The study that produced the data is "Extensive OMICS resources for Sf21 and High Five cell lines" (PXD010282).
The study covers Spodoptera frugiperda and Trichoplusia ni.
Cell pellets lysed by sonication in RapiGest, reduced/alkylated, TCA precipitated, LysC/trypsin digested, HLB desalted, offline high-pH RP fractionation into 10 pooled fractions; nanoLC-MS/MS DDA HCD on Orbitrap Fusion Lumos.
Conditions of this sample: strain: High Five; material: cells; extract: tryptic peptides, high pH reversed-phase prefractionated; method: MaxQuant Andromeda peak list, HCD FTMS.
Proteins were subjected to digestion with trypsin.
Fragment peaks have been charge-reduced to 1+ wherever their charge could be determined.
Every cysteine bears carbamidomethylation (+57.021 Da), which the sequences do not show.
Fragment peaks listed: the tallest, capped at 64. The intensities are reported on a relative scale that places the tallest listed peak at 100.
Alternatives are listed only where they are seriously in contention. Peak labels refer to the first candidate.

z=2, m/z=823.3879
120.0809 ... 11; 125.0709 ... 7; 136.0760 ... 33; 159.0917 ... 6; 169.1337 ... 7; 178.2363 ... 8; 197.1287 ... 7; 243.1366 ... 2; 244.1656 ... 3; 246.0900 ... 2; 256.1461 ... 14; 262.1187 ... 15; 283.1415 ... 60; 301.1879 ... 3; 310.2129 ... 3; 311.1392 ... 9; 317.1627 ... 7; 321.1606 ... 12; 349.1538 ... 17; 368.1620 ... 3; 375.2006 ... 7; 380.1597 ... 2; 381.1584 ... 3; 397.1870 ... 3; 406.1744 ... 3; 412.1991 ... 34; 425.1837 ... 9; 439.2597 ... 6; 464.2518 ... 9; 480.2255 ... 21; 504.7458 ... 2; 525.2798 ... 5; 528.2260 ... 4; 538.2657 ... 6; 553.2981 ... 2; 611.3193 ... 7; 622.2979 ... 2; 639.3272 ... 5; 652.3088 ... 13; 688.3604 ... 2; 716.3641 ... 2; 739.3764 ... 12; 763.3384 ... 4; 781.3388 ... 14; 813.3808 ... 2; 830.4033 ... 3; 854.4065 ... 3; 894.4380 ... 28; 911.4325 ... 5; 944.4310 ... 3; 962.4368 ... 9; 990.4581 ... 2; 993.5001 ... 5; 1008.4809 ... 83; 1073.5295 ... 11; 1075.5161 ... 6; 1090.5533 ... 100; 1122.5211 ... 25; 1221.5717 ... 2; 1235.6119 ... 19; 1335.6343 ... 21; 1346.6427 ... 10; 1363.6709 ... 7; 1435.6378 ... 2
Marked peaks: [(375.20, "y3"), (538.27, "y4"), (652.31, "y5"), (781.34, "y6"), (894.44, "y7"), (993.50, "y8"), (1090.55, "y9"), (1221.57, "y10"), (1335.63, "y12"), (311.14, "b2"), (368.16, "b3"), (425.18, "b4"), (763.34, "y6-H2O"), (1073.53, "y9-NH3"), (283.14, "a2"), (397.19, "a4"), (169.13, "int(PV-CO)"), (197.13, "int(PV)"), (243.14, "int(LE)"), (246.09, "int(GGM)"), (262.12, "int(FGG)"), (310.21, "int(PVL)"), (439.26, "int(PVLE)"), (553.30, "int(PVLEN)"), (716.36, "int(PVLENY)"), (120.08, "Imm-F"), (136.08, "Imm-Y")]
Best candidate: YFGGMPVLENYNNK, 0.99
Elemental formula: C75H108N18O22S
Precursor mass error: +0.4 ppm
Intensity explained: 51%
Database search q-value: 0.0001
Protein match: 39S ribosomal protein L37, mitochondrial (LOC113504867, A0A7E5WS78)
Residues: 386-399
Taxon: Trichoplusia ni